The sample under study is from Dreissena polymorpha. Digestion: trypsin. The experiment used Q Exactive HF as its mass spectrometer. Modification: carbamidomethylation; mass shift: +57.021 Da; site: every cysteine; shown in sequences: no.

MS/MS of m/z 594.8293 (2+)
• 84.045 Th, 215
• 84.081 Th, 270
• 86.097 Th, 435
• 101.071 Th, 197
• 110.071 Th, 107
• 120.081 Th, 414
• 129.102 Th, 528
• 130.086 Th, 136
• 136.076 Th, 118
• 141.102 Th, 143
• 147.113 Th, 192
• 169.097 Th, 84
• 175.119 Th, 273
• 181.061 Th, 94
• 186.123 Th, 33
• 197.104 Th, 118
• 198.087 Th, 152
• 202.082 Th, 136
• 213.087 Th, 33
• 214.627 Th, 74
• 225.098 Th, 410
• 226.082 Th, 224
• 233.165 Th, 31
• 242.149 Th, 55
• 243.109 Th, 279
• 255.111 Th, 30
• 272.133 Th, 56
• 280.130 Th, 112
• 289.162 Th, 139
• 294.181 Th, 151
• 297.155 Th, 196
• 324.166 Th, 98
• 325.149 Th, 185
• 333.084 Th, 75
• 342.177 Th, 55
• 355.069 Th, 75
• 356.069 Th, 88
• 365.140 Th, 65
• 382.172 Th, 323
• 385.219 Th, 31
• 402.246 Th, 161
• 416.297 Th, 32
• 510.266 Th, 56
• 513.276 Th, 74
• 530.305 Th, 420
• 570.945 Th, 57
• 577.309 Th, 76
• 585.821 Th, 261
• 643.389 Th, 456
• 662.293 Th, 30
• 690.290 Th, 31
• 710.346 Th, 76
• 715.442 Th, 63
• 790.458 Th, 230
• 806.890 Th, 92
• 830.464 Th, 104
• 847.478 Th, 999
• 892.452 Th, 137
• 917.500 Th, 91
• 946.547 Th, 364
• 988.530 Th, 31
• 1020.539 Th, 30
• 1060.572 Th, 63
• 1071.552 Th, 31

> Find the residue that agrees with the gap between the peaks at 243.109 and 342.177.
The gap comes to 99.068. The residue that fits is valine (V), residue mass 99.068.

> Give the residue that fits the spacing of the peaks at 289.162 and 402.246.
Taking the difference yields 113.084, in agreement with leucine or isoleucine (L/I), residue mass 113.084.

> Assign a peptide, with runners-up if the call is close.
QNVGFIQLNR
Match confidence: 99%
Next best: -

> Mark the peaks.
84.05 -> imm Q-NH3, 86.10 -> imm L/I, 101.07 -> a1, 120.08 -> imm F, 175.12 -> y1, 225.10 -> b2-H2O, 226.08 -> b2-NH3, 242.15 -> IQ internal, 243.11 -> b2, 272.13 -> y2-NH3, 289.16 -> y2, 324.17 -> b3-H2O, 325.15 -> b3-NH3, 342.18 -> b3, 382.17 -> b4-NH3, 385.22 -> y3-NH3, 402.25 -> y3, 513.28 -> y4-NH3, 530.31 -> y4, 585.82 -> parent-H2O^2, 643.39 -> y5, 790.46 -> y6, 847.48 -> y7, 946.55 -> y8

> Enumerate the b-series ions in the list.
b2 and b3.

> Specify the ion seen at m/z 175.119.
At m/z 175.119 the ion is y1, which denotes the last residue (R), charge 1+.